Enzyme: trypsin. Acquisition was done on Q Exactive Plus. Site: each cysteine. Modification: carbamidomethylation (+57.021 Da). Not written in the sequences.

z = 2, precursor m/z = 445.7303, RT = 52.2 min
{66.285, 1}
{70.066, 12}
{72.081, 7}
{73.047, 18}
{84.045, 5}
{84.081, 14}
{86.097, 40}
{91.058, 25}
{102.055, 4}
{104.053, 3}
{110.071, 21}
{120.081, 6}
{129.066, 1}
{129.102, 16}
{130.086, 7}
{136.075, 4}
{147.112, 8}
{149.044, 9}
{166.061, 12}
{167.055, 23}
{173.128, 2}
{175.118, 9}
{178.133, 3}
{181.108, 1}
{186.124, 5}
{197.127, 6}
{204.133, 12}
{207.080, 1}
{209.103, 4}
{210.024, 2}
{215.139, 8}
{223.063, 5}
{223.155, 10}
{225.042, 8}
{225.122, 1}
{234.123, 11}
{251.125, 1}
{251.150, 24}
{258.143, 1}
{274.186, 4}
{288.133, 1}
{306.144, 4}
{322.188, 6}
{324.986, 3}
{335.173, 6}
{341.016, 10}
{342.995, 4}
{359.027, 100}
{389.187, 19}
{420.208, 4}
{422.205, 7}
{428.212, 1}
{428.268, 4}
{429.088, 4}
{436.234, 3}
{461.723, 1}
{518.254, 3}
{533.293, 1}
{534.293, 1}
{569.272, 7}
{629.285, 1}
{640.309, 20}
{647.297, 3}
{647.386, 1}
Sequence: LHAFSMGK
Probability correct: 99%
Runners-up: -
Formula: C40H63N11O10S | Backbone bonds with an ion: 7 of 7 | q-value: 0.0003 | Precursor neutral mass: 889.446 Da
Peak identities:
  147.112 y1
  204.133 y2
  335.173 y3
  422.205 y4
  569.272 y5
  640.309 y6
  389.187 y7²⁺
  251.150 b2
  322.188 b3
  129.102 y1-H2O
  130.086 y1-NH3
  186.124 y2-H2O
  223.155 a2
  288.133 internal AFS-H2O
  306.144 internal AFS
  84.081 K-NH3 immonium
  86.097 L/I immonium
  104.053 M immonium
  110.071 H immonium
  120.081 F immonium